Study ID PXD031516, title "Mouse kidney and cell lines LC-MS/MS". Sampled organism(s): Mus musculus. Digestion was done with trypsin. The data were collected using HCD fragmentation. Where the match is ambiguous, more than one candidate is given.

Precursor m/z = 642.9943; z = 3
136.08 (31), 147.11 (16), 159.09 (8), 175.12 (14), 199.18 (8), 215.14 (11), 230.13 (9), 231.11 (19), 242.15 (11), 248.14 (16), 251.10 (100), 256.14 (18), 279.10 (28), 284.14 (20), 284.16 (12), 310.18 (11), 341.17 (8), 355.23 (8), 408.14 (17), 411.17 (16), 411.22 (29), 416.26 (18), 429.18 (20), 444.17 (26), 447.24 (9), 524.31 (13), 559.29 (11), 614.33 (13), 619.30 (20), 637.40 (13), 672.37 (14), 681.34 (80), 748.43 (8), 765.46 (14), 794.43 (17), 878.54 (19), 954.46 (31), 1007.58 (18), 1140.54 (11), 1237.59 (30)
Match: QFSTLIPWC[+57.0215]LPHTGNR
Confidence: fairly high
Modified residues: carbamidomethylation on C9
Intensity explained: 39%
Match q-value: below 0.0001
Protein: DNA (cytosine-5)-methyltransferase 1 (Dnmt1, P13864)
Organism: Mus musculus
Order taken from the database: Q1-I6, P11-N15
Peak identities: y1 (175.12), y6 (681.34), y6++ (341.17), y7 (794.43), y8 (954.46), y9 (1140.54), y10 (1237.59), y10++ (619.30), y5-NH3++ (284.14), b5-H2O (559.29), b6-H2O (672.37), a2 (248.14), internal PWC[+57.0215] (444.17), imm W (159.09)